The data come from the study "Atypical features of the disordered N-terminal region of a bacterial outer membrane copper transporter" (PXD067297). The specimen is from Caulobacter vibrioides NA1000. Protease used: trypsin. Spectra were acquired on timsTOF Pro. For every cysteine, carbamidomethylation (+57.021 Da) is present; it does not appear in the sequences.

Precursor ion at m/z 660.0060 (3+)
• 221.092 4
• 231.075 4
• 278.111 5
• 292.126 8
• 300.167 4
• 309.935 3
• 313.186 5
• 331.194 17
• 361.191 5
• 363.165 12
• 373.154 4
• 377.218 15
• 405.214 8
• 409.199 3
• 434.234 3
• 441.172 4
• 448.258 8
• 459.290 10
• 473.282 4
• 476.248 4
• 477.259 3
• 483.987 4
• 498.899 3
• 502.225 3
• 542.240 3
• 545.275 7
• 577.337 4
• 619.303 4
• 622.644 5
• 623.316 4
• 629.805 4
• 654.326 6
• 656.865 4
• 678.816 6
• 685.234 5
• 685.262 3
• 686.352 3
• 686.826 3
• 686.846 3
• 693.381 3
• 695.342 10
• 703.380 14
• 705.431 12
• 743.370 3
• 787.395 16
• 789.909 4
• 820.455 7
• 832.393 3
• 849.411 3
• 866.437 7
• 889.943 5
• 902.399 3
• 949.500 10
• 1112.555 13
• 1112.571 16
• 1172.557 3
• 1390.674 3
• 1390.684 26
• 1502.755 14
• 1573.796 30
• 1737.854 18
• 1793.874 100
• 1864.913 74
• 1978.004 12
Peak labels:
* 221.092 = internal-GY
* 313.186 = y3-H2O
* 331.194 = y3
* 363.165 = internal-AGYA
* 377.218 = a4
* 405.214 = b4
* 448.258 = a5
* 459.290 = y4
* 476.248 = b5
* 629.805 = y10-NH3^2
* 654.326 = p-NH3^3
* 686.352 = b7-NH3
* 686.826 = y11-NH3^2
* 695.342 = y11^2
* 703.380 = b7
* 705.431 = y6
* 743.370 = y12-NH3^2
* 787.395 = y13^2
* 820.455 = y7
* 849.411 = b8-NH3
* 866.437 = b8
* 949.500 = y8
* 1112.555 = y9
* 1502.755 = y12
* 1573.796 = y13
* 1793.874 = y15
* 1864.913 = y16
* 1978.004 = p
Sequence: LAGYAINYYEDFVKPSK
Certainty: confident
Modifications: none
Formula: C94H136N20O27
Monoisotopic mass: 1976.9884 Da
Explained intensity: 69%
Backbone bonds with an ion: 12 of 16
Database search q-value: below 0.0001
Measured neutral mass: 1976.996 Da
Residues the ladder does not order: G3-Y4, F12-V13, P15-K17